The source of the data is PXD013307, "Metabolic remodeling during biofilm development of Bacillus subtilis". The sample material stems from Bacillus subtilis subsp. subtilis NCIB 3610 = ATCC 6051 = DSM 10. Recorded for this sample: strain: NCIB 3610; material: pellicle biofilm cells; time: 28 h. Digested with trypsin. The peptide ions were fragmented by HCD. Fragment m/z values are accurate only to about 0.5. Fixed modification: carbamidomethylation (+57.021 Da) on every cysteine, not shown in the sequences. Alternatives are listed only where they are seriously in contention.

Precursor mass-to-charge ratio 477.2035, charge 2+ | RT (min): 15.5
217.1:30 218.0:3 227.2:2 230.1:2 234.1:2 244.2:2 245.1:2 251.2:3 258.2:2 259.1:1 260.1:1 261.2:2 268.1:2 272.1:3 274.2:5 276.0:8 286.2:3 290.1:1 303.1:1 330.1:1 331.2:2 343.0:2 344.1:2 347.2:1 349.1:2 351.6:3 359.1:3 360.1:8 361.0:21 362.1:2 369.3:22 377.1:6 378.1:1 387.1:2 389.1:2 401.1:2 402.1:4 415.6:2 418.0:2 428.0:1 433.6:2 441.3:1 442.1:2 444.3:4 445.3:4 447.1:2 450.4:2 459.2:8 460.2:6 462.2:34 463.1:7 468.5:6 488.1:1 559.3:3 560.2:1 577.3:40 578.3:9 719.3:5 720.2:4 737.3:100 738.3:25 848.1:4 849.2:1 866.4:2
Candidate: SECDTSVR - near certain
Formula: C35H60N12O17S; Calculated mass: 952.3920 Da; Precursor mass error: +0.5 ppm; Explained intensity: 73%; Bonds covered: 6 of 7; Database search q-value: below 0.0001; Neutral mass: 952.392 Da; Order not shown by the fragments: V7-R8
Ions assigned:
mz,ion
217.1,b2
274.2,y2
359.1,b3-H2O
361.0,y3
362.1,y3 iso1
369.3,y6(2+)
377.1,b3
378.1,b3 iso1
444.3,y4-H2O
462.2,y4
463.1,y4 iso1
559.3,y5-H2O
577.3,y5
578.3,y5 iso1
719.3,y6-H2O
737.3,y6
738.3,y6 iso1
866.4,y7